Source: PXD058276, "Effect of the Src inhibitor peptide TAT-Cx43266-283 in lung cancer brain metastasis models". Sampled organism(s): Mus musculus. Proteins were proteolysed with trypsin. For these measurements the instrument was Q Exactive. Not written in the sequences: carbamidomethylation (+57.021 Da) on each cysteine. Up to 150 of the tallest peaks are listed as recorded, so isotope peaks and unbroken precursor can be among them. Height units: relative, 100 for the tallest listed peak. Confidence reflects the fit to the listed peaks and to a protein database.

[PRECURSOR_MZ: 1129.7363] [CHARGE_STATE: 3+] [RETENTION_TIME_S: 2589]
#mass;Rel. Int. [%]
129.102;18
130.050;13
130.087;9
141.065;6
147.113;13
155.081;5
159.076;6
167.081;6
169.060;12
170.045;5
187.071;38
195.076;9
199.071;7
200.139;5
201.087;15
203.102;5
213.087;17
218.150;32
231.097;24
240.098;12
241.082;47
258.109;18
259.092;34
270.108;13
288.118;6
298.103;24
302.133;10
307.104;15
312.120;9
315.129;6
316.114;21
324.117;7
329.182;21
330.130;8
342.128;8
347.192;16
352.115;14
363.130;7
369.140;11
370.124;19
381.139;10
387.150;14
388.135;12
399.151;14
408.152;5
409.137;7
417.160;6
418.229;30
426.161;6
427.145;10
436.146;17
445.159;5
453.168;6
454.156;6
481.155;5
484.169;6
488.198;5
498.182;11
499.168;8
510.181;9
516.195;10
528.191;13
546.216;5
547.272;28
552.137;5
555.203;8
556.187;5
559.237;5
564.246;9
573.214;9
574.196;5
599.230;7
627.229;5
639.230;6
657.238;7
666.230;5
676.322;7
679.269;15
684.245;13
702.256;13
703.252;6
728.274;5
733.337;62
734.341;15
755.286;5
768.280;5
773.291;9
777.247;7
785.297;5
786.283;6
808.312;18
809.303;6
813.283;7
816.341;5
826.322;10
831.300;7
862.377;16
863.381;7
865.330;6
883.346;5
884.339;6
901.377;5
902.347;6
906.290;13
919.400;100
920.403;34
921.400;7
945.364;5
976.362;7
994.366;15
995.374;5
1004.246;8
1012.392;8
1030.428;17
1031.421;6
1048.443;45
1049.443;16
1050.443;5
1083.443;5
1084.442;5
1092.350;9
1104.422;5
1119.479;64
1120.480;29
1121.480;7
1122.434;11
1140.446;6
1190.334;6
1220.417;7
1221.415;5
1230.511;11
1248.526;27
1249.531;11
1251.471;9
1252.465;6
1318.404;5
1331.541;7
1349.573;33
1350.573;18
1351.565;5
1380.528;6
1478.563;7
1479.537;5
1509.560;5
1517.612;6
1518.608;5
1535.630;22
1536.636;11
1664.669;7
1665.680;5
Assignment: EGS(+79.97)S(+79.97)EKDEGEQEEEEGETEAEGEGEEAEAK, 99%
Modified residues: phosphorylation on S3 and phosphorylation on S4; Elemental formula: C125H193N33O73P2; Protein: Neurofilament medium polypeptide (Nefm, P08553); Position in protein: 548-577; Neutral mass: 3386.187 Da; Order taken from the database: E1-G2, S3-E14, G16-E17, G24-E25
Labelled peaks:
  919.400 y9
  1119.479 y11
  733.337 y7
  241.082 int(EE-18)
  1048.443 y10
  187.071 b2
  920.403 y9 13C
  259.092 int(EE)
  1349.573 y13
  218.150 y2
  418.229 y4
  1120.480 y11 13C
  547.272 y5
  1248.526 y12
  298.103 int(EGE-18)
  231.097 int(ET)
  1535.630 y15
  329.182 y3-18
  316.114 int(EGE)
  370.124 int(EEE-18)
  258.109 int(EQ)
  129.102 y1-18
  1350.573 y13 13C
  1030.428 y10-18
  213.087 int(ET-18)
  1049.443 y10 13C
  862.377 y8
  347.192 y3
  201.087 int(EA)
  734.341 y7 13C
  387.150 int(EQE)
  270.108 int(GET-18)
  147.113 y1
  169.060 b2-18
  388.135 int(EEE)
  240.098 int(EQ-18)
  1536.636 y15 13C
  1249.531 y12 13C
  1230.511 y12-18
  369.140 int(EQE-18)
  516.195 int(EQEE)
  302.133 int(TEA)
  130.087 y1-17
  312.120 int(EAE-18)
  330.130 int(EAE)
  863.381 y8 13C
  1121.480 y11 13C2
  813.283 b14-98(2+)
  1664.669 y16
  921.400 y9 13C2
  159.076 a2
  1517.612 y15-18
  1190.334 b10-18
  315.129 int(GEQ)
  288.118 int(GET)
  417.160 int(EGET)
  445.159 int(EEEG)
  203.102 int(ET-28)
  1518.608 y15-18 13C
  1665.680 y16 13C
  200.139 y2-18
  1050.443 y10 13C2
  1351.565 y13 13C2
  552.137 b5-98